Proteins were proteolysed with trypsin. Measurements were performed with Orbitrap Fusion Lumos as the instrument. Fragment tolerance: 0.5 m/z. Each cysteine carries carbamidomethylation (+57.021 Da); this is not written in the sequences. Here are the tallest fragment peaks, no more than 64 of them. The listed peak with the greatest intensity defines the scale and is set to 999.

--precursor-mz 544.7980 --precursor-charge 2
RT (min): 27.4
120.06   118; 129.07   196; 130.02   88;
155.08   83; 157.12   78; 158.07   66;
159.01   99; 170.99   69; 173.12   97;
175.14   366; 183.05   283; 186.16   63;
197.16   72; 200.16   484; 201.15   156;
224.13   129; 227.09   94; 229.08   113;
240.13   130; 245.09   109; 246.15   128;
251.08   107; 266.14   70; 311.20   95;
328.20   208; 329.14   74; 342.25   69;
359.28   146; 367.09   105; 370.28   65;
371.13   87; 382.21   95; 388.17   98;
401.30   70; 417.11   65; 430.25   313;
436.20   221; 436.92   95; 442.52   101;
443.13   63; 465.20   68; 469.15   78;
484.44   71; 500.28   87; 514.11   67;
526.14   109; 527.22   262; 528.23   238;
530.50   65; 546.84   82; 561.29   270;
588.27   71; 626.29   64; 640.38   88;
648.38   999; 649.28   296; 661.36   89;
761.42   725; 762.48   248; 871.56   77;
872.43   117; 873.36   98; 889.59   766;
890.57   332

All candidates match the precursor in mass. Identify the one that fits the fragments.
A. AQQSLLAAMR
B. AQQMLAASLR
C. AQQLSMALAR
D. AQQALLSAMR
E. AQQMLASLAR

Option: C; peptide: AQQLSMALAR. The number of matched b and y ions is 7 for A, 5 for B, 11 for C, 5 for D and 7 for E.

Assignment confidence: 0.99
Peak annotations:
ion	m/z
y(6)	648.38
y(8)	889.59
y(7)	761.42
b(2)	200.16
y(1)	175.14
y(8) M+1	890.57
y(4)	430.25
y(6) M+1	649.28
b(2)-17	183.05
y(5)	561.29
y(7) M+1	762.48
b(3)	328.20
y(3)	359.28
y(2)	246.15
b(3)-17	311.20
a(5) or y(9)-18(2+)	500.28
y(1)-18	157.12
y(8)-18	871.56
y(3)-17	342.25